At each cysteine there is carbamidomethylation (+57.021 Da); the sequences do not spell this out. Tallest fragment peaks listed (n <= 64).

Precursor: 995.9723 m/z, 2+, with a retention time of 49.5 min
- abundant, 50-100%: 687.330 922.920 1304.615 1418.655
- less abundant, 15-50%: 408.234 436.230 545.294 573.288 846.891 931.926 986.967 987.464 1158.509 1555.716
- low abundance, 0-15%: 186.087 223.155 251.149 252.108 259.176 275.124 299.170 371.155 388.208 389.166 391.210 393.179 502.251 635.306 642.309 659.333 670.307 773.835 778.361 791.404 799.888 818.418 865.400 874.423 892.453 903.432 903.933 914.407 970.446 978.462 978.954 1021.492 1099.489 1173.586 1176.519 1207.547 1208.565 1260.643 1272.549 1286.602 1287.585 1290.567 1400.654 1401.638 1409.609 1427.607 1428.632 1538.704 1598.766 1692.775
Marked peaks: 393.179 (y3 +MDK), 635.306 (y5 +LE), 791.404 (y6 +R), 892.453 (y7 +T), 1021.492 (y8 +E), 1304.615 (y11 +PGE), 1418.655 (y12 +N), 1555.716 (y13 +H), 778.361 (y13 2+), 1692.775 (y14 +H), 846.891 (y14 2+), 903.432 (y15 2+ +L), 186.087 (b2 +GQ), 299.170 (b3 +L), 436.230 (b4 +H), 573.288 (b5 +H), 687.330 (b6 +N), 970.446 (b9 +PGE), 1099.489 (b10 +E), 1598.766 (b14), 799.888 (b14 2+), 865.400 (b15 2+ +M), 922.920 (b16 2+ +D), 502.251 (y8-H2O 2+), 1286.602 (y11-H2O), 1287.585 (y11-NH3), 1400.654 (y12-H2O), 1401.638 (y12-NH3), 670.307 (b6-NH3), 914.407 (b16-NH3 2+), 408.234 (a4), 545.294 (a5), 659.333 (a6), 986.967 (precursor-H2O 2+), 987.464 (precursor-NH3 2+), 223.155 (LH-CO internal), 251.149 (LH internal), 252.108 (HN internal), 275.124 (HH internal), 388.208 (LHH internal), 389.166 (HHN internal), 903.933 (y15 2+ isotope)
Proposed peptide: GQLHHNPGEETRLEMDK
Confidence in the match: 99%
Mods: none; Formula: C82H131N27O29S; Calculated monoisotopic mass: 1989.9327 Da; Mass error: -1.3 ppm; Explained intensity: 83%; Bonds covered: 12 of 16; Precursor neutral mass: 1989.930 Da; Order taken from the database: G1-Q2, P7-E9, L13-E14

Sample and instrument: This one is from Homo sapiens. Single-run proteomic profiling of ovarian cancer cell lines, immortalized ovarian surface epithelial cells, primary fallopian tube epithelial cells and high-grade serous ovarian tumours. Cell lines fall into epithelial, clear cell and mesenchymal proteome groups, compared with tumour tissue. Recorded for this sample: material: high-grade serous ovarian tumour tissue; clinical group: high-grade serous ovarian cancer. Cleavage enzyme: trypsin. Fragmentation = HCD.